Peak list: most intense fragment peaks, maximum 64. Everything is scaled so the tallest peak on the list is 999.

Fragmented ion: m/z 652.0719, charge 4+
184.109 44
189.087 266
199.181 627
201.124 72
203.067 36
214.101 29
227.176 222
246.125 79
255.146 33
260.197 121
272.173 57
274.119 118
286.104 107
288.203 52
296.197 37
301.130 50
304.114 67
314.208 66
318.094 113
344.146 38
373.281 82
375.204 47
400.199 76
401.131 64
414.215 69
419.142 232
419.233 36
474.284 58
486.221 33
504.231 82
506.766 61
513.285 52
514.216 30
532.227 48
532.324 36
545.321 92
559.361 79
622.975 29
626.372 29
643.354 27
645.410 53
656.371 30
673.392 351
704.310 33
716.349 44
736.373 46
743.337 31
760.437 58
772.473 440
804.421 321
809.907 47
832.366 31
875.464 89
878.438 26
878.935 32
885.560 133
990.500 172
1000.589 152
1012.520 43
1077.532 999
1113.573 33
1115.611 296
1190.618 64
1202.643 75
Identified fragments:
y2	272.173
y4	532.324
y5	645.410
y6	760.437
y7	875.464
y8	1012.520
y8++	506.766
y9	1113.573
y13++	736.373
y14++	809.907
y15++	878.438
y2-NH3	255.146
b6-H2O	704.310
b7-H2O	832.366
y15++ iso1	878.935
Peptide candidates:
  QMSLFDQHFGMGLTHDDLLFPR (prob. 0.90)
Mods: none; Molecular formula: C117H173N31O33S2; Theoretical neutral mass: 2604.2253 Da; Bonds covered: 10 of 21; Residues whose order the peaks leave open: Q1-Q7, G10-L13, L19-F20, P21-R22
Further peaks fit a co-eluting peptide: IISWMQAWIR (2+), giving b2 227.176, y2 288.203, b3 314.208, y3 474.284, y4 545.321, y6 804.421, y7 990.500, y8 1077.532, y9 1190.618

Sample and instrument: Six edible insect species were profiled by nanoflow LC-MS/MS to build homology-based protein databases and detect allergens. The design compares species rather than treatments. Sample conditions: material: dried whole insect powder. Digestion was done with trypsin. The peptides were measured on Q Exactive HF.